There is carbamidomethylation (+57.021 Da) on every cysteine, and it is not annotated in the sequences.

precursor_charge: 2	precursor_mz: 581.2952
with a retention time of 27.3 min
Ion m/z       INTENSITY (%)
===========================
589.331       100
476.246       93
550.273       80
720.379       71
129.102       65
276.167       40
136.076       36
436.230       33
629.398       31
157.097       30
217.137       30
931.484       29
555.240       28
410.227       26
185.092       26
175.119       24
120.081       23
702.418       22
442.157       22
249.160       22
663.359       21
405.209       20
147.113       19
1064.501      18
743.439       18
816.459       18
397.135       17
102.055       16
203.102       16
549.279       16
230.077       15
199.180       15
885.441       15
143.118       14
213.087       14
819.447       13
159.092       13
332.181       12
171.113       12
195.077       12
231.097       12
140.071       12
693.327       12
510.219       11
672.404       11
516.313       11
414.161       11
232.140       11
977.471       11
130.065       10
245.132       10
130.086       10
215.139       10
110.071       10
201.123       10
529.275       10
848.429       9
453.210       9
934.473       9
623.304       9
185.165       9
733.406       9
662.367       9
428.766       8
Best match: ETDNLLAETR
Estimated confidence: 0.90
Alternative assignments: none
Elemental formula: C47H80N14O20
Precursor error: +7.3 ppm
Share of listed intensity explained: 33%
Fragment assignments: 589.331 is y5, 476.246 is y4, 276.167 is y2, 931.484 is y8, 555.240 is b5-H2O, 175.119 is y1, 702.418 is y6, 442.157 is b4-H2O, 405.209 is y3, 816.459 is y7, 102.055 is a1, 203.102 is a2, 213.087 is b2-H2O, 231.097 is b2

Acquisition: The proteins were cleaved with trypsin. The fragmentation method was HCD, and the measurements were made on Orbitrap Exploris 480.